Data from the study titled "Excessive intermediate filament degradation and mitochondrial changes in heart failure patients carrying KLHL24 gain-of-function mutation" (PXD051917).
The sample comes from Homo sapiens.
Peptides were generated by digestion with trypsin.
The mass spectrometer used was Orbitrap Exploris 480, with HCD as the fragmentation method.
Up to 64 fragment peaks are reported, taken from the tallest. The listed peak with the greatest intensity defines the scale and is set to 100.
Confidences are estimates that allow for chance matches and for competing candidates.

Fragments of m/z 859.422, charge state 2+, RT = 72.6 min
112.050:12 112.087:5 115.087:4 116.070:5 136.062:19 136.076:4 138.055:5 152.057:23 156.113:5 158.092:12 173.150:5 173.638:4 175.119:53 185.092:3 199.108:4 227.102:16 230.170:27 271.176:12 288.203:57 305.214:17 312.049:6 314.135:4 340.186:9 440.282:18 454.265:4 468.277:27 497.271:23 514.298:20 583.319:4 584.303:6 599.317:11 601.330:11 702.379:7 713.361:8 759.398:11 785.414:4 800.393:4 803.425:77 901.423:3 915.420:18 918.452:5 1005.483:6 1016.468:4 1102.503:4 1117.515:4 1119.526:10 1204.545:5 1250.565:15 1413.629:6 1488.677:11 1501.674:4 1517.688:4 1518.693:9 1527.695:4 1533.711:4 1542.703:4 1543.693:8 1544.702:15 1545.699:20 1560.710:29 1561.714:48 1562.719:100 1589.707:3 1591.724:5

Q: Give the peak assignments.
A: 175.119 -> y(1) +R; 288.203 -> y(2) +L; 514.298 -> y(4) +PE; 601.330 -> y(5) +S; 702.379 -> y(6) +T; 803.425 -> y(7) +T; 918.452 -> y(8) +D; 1005.483 -> y(9) +S; 1119.526 -> y(10) +N; 1250.565 -> y(11) +M; 468.277 -> b(1) +[+304.2071]-Y; 599.317 -> b(2) +M; 713.361 -> b(3) +N; 800.393 -> b(4) +S; 915.420 -> b(5) +D; 1016.468 -> b(6) +T; 1117.515 -> b(7) +T; 1204.545 -> b(8) +S; 158.092 -> y(1)-NH3; 271.176 -> y(2)-NH3; 497.271 -> y(4)-NH3; 583.319 -> y(5)-H2O; 584.303 -> y(5)-NH3; 785.414 -> y(7)-H2O; 901.423 -> y(8)-NH3; 1102.503 -> y(10)-NH3; 440.282 -> a(1); 185.092 -> int(SP); 199.108 -> int(PE-CO); 227.102 -> int(PE); 314.135 -> int(SPE); 340.186 -> int(PEL); 112.087 -> imm. R-NH3; 136.076 -> imm. Y; 305.214 -> intact tag

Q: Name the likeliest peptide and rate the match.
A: [+304.2071]-YMNSDTTSPELR (confidence 0.99)

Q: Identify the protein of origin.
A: Paired amphipathic helix protein Sin3a (SIN3A, Q96ST3), residues 1105 to 1116.

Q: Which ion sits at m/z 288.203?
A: The signal at m/z 288.203 is annotated y(2): the last 2 residues (LR), charge 1+.

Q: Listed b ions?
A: b1, b2, b3, b4, b5, b6, b7 and b8.